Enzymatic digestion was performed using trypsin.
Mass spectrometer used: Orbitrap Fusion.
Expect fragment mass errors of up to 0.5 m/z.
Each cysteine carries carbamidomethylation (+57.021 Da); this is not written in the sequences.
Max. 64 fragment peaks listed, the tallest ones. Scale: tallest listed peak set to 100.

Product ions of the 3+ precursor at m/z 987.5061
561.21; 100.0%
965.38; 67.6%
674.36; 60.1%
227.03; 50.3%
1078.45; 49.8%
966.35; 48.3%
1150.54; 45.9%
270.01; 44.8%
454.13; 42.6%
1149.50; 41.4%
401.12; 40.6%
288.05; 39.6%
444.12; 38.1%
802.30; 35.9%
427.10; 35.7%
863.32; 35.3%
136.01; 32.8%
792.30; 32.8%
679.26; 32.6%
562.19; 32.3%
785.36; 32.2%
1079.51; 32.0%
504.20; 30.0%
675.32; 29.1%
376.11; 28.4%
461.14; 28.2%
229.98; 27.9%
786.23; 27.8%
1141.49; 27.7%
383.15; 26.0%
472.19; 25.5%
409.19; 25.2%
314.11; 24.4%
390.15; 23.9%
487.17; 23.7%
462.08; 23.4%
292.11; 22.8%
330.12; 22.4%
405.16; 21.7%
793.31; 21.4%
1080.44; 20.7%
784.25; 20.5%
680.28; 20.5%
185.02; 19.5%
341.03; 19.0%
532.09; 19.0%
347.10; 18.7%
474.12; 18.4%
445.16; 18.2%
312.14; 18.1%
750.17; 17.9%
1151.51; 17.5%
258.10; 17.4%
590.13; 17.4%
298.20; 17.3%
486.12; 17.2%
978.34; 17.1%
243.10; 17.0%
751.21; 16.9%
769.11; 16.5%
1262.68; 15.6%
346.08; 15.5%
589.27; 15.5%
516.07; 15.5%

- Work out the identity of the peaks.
    136.01 Imm-Y
  258.10 y2-NH3
  270.01 b3-H2O
  288.05 b3
  376.11 y3
  383.15 b4-H2O
  401.12 b4
  454.13 b5-H2O
  472.19 b5
  486.12 y4-H2O
  487.17 y4-NH3
  504.20 y4
  561.21 y5
  562.19 y5 13C
  674.36 y6
  675.32 y6 13C
  785.36 y7-NH3
  802.30 y7
  965.38 y8
  966.35 y8 13C
  1078.45 y9
  1149.50 y10
  1150.54 b11
  1151.51 b11 13C
  1262.68 y11

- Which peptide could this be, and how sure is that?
  ASELAPEYAFALANYSLALYQIGQTQK (confidence 0.99)